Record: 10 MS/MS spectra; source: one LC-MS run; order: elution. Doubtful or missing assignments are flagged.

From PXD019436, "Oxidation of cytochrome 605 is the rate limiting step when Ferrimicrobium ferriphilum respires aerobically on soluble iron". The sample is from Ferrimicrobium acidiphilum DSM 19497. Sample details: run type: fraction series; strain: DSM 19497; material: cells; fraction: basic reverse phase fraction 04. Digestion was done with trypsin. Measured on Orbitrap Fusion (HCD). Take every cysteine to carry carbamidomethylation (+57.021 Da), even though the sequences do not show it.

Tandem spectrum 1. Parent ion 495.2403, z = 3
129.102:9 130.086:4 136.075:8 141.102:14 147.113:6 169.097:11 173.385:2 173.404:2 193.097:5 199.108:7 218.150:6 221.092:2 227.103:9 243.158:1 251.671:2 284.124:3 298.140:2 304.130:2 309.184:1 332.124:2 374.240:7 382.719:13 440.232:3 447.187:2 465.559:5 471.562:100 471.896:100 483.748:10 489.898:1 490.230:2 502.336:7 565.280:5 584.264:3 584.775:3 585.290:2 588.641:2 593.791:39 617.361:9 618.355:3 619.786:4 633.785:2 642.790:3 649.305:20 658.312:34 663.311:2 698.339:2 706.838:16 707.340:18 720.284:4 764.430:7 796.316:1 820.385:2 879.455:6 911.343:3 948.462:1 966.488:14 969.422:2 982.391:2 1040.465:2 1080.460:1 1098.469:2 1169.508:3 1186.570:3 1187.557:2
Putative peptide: APEGYSDFDKGVAK, 0.99
Annotation:
ion	m/z
y1	147.113
y2	218.150
y4	374.240
y5	502.336
y5²⁺	251.671
y6	617.361
y6²⁺	309.184
y7	764.430
y7²⁺	382.719
y8	879.455
y8²⁺	440.232
y9	966.488
y9²⁺	483.748
y10²⁺	565.280
y11	1186.570
y11²⁺	593.791
y12²⁺	658.312
y13²⁺	706.838
y13³⁺	471.562
b2	169.097
b3	298.140
b7	720.284
b12²⁺	633.785
y1-H2O	129.102
y1-NH3	130.086
y5-NH3²⁺	243.158
y12-H2O²⁺	649.305
a2	141.102
internal GY-CO	193.097
internal PE-CO	199.108
internal GY	221.092
internal PE	227.103
internal PEG	284.124
internal PEGY	447.187
immonium Y	136.075
y13³⁺ isotope	471.896
y13²⁺ isotope	707.340

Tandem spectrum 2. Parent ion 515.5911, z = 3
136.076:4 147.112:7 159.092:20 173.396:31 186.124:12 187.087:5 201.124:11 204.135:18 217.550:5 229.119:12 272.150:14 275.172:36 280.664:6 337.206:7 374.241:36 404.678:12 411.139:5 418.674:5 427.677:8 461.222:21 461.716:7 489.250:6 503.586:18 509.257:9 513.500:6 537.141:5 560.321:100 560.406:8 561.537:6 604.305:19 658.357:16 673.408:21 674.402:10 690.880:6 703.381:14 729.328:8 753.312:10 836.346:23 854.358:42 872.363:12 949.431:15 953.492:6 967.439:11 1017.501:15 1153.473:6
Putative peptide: EEKPDDGTIWVAGK, 0.90
Annotation:
ion	m/z
y1	147.112
y2	204.135
y3	275.172
y4	374.241
y5	560.321
y5²⁺	280.664
y6	673.408
y6²⁺	337.206
b8	872.363
y2-H2O	186.124
y5-NH3²⁺	272.150
b7-H2O	753.312
b8-H2O	854.358
b8-H2O²⁺	427.677
b9-H2O	967.439
immonium W	159.092

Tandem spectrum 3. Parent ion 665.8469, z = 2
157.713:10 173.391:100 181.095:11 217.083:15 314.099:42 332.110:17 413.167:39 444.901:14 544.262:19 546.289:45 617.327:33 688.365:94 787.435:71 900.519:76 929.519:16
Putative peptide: DESVLVAAPTGSGK, 0.90
Annotation:
ion	m/z
y6	546.289
y7	617.327
y8	688.365
y9	787.435
y10	900.519
b3	332.110
b5	544.262
b3-H2O	314.099
b4-H2O	413.167
a2	217.083

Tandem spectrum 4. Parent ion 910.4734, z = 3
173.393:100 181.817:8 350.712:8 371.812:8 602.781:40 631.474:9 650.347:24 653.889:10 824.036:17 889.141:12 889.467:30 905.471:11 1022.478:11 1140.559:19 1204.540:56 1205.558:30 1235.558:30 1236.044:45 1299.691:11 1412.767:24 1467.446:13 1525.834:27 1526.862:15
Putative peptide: DTSTIRPLSATVGLIPTAHGSGM(ox)FQR, 0.60
Annotation:
ion	m/z
y11	1204.540
y11²⁺	602.781
b13	1299.691
b13²⁺	650.347
b14	1412.767
b15	1525.834
prec-CH4SO³⁺	889.141
prec-CH4SO³⁺ isotope	889.467

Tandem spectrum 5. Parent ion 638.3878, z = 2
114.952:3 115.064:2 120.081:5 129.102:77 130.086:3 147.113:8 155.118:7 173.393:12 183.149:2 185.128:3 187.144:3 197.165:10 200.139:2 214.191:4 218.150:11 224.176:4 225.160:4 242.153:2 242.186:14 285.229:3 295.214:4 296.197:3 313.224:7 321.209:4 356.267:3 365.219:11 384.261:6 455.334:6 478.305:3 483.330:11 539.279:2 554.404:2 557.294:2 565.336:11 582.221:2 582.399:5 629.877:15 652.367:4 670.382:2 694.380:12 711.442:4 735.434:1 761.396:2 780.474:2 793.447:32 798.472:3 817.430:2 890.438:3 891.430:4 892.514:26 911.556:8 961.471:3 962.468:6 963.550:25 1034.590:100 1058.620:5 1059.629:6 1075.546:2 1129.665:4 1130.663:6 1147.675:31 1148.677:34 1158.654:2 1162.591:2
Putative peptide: KIAAVVESIFAK, 0.99
Annotation:
ion	m/z
y1	147.113
y2	218.150
y3	365.219
y4	478.305
y5	565.336
y6	694.380
y7	793.447
y8	892.514
y9	963.550
y10	1034.590
y11	1147.675
b2	242.186
b3	313.224
b4	384.261
b5	483.330
b6	582.399
b7	711.442
b8	798.472
b9	911.556
b10	1058.620
b11	1129.665
y1-H2O	129.102
y1-NH3	130.086
y2-H2O	200.139
b2-H2O	224.176
b2-NH3	225.160
b3-H2O	295.214
b3-NH3	296.197
a2	214.191
a3	285.229
a4	356.267
a5	455.334
a6	554.404
prec-NH3²⁺	629.877
internal IA	185.128
immonium F	120.081
b10 isotope	1059.629
y11 isotope	1148.677

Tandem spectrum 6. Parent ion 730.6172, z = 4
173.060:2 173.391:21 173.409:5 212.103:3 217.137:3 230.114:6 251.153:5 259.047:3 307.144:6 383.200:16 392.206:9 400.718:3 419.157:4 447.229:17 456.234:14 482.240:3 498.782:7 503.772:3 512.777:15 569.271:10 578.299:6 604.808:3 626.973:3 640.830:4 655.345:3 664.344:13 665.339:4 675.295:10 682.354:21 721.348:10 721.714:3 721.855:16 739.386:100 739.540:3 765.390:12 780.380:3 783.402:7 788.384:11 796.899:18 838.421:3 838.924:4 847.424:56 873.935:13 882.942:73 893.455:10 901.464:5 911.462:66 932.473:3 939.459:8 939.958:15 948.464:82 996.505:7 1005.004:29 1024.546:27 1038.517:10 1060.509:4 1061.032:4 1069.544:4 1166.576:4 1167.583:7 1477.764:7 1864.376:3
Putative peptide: IHSSGSITQIMATDPTLQHLLSSGHCK, 0.99
Annotation:
ion	m/z
y2	307.144
y6	675.295
y7	788.384
y8	901.464
y9	1038.517
y10	1166.576
y13	1477.764
y13²⁺	739.386
y14²⁺	796.899
y15²⁺	847.424
y16²⁺	882.942
y17²⁺	948.464
y18²⁺	1005.004
b2	251.153
b5	482.240
b6	569.271
b7	682.354
b8	783.402
b8²⁺	392.206
b9	911.462
b9²⁺	456.234
b10	1024.546
b10²⁺	512.777
b11²⁺	578.299
b13²⁺	664.344
b14²⁺	721.855
y15-H2O²⁺	838.421
y16-H2O²⁺	873.935
y17-H2O²⁺	939.459
y17-NH3²⁺	939.958
y21-NH3²⁺	1167.583
b8-H2O	765.390
b8-H2O²⁺	383.200
b9-H2O	893.455
b9-H2O²⁺	447.229
b10-H2O²⁺	503.772
b12-H2O²⁺	604.808
b18-H2O²⁺	932.473
internal TQ-H2O	212.103
internal TQ	230.114
y15-H2O²⁺ isotope	838.924

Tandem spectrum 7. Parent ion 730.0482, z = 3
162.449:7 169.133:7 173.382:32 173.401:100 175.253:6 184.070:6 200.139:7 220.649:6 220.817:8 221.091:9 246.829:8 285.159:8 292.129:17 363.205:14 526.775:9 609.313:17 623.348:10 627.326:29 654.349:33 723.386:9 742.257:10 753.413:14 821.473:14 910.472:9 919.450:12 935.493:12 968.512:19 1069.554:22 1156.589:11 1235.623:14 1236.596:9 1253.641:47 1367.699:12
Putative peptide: YGAVFIAVNPSTNTVYVTSGK, 0.90
Annotation:
ion	m/z
y6	654.349
y7	753.413
y9	968.512
y10	1069.554
y11	1156.589
y12	1253.641
y12²⁺	627.326
y13	1367.699
b2	221.091
b3	292.129
b9	935.493
y10-NH3²⁺	526.775
y12-H2O	1235.623
y12-NH3	1236.596
internal AVN	285.159

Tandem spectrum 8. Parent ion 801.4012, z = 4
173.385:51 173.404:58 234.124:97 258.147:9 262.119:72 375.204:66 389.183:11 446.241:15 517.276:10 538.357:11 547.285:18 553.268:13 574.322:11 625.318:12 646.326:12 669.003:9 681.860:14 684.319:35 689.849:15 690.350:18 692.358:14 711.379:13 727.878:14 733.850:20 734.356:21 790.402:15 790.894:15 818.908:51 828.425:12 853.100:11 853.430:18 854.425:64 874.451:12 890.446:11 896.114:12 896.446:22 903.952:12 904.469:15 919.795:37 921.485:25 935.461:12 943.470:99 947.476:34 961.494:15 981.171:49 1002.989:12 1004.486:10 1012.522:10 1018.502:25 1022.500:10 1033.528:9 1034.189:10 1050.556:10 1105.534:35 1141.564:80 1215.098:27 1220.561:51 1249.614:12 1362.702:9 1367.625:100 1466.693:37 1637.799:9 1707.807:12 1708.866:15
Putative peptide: NFIAAEKFPYQSVAGLVFDSGSYHANLEK, 0.99
Annotation:
ion	m/z
y5	574.322
y6	711.379
y7	874.451
y9	1018.502
y10	1105.534
y10²⁺	553.268
y11	1220.561
y12	1367.625
y12²⁺	684.319
y13	1466.693
y13²⁺	733.850
y14²⁺	790.402
y15²⁺	818.908
y16²⁺	854.425
y17²⁺	903.952
y18²⁺	947.476
y21²⁺	1141.564
y22²⁺	1215.098
y23³⁺	853.100
y24³⁺	896.114
y25³⁺	919.795
y26³⁺	943.470
y27³⁺	981.171
b2	262.119
b3	375.204
b4	446.241
b5	517.276
b6	646.326
b8	921.485
y2-H2O	258.147
y19-NH3²⁺	1002.989
b8-NH3	904.469
b12-H2O²⁺	689.849
a2	234.124
internal PYQ	389.183
b12-H2O²⁺ isotope	690.350
y13²⁺ isotope	734.356
y23³⁺ isotope	853.430
y24³⁺ isotope	896.446

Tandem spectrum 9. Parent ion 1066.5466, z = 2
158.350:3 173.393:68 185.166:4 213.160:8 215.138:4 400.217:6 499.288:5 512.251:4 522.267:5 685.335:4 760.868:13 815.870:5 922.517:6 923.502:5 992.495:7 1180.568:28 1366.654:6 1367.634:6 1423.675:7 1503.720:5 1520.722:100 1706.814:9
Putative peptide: LVLTGQPGWGMDELLAEFR, 0.90
Annotation:
ion	m/z
y4	522.267
y8	992.495
y10	1180.568
y11	1366.654
y12	1423.675
y13	1520.722
y13²⁺	760.868
b2	213.160
b13-NH3	1367.634
a2	185.166
internal LT	215.138
internal LTGQ	400.217

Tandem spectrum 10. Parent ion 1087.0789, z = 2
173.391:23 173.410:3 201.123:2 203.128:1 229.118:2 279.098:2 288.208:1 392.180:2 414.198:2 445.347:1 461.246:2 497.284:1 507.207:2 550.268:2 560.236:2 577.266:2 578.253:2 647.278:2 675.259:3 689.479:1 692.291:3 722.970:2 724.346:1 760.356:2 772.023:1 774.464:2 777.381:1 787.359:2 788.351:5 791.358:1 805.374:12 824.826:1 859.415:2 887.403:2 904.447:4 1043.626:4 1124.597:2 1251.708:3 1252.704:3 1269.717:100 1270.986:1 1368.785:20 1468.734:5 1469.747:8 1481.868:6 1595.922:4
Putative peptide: DLYDANLVPEGVLSLLTAGGR, 0.90
Annotation:
ion	m/z
y5	461.246
y11	1043.626
y13	1269.717
y14	1368.785
y15	1481.868
y16	1595.922
b2	229.118
b3	392.180
b4	507.207
b5	578.253
b6	692.291
b7	805.374
b8	904.447
y13-H2O	1251.708
y13-NH3	1252.704
b5-H2O	560.236
b6-NH3	675.259
b7-H2O	787.359
b7-NH3	788.351
b14-H2O	1468.734
a2	201.123
a7	777.381
internal YD	279.098
internal DANL	414.198
b14-H2O isotope	1469.747